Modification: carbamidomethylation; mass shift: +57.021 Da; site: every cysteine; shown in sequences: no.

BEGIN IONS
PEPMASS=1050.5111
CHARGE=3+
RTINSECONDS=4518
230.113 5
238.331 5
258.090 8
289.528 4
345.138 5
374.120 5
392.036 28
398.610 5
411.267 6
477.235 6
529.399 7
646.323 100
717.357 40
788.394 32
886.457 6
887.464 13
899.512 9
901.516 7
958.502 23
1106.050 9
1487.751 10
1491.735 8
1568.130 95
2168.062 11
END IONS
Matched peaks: 646.32 y5, 717.36 y6, 788.39 y7, 887.46 y8, 958.50 y9, 1491.74 y14, 230.11 b2, 345.14 b3, 258.09 internal-PC, 374.12 internal-DEE
Putative peptide: TQDEEVGDGTTSVIILSGEM(ox)LAVAAPCLEK [fairly high]
Molecular formula: C132H221N33O51S2
Error: -1.3 ppm
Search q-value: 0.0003
From protein: T-complex protein 1 subunit gamma (A0A3Q0KEY1)
Location: 86-115
Taxon: Schistosoma mansoni
Precursor neutral mass: 3148.511 Da
Order not shown by the fragments: T1-Q2, E4-L16, S17-L21, P26-K30

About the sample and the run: The sample is from Schistosoma mansoni. The proteins underwent trypsin digestion.